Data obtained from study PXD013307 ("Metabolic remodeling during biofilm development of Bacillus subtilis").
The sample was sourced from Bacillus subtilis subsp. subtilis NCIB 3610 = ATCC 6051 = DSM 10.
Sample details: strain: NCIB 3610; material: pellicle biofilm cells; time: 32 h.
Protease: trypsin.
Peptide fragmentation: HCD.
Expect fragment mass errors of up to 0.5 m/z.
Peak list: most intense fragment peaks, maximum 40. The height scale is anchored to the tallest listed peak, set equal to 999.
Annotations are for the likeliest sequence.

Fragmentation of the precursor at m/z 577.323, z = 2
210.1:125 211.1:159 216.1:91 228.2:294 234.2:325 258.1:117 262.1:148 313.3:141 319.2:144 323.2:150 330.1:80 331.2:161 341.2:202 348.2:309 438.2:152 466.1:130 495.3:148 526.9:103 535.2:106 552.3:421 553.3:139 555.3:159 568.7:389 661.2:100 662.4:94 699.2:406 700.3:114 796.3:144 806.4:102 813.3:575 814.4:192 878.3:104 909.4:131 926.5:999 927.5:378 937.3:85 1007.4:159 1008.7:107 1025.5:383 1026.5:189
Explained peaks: 234.2 [y2+] | 348.2 [y3+] | 495.3 [y4+] | 552.3 [y5+] | 699.2 [y6+] | 813.3 [y7+] | 926.5 [y8+] | 1025.5 [y9+] | 228.2 [b2+] | 341.2 [b3+] | 806.4 [b7+] | 1007.4 [b9+] | 216.1 [y2-H2O+] | 331.2 [y3-NH3+] | 535.2 [y5-NH3+] | 210.1 [b2-H2O+] | 211.1 [b2-NH3+] | 323.2 [b3-H2O+] | 438.2 [b4-NH3+] | 313.3 [a3+] | 330.1 [y3-H2O+ or b6++] | 568.7 [p-H2O++] | 553.3 [y5+ isotope] | 700.3 [y6+ isotope] | 814.4 [y7+ isotope] | 927.5 [y8+ isotope] | 1026.5 [y9+ isotope]
Leading candidate: KVINFGFNSK
Posterior probability: 99%
Mods: none
Chemical formula: C54H84N14O14
Intensity explained: 81%
Bonds covered: 9 of 9
Protein: 3-oxo-glucose-6-phosphate:glutamate aminotransferase (ntdA, O07566)
Location: 285-294
Organism: Bacillus subtilis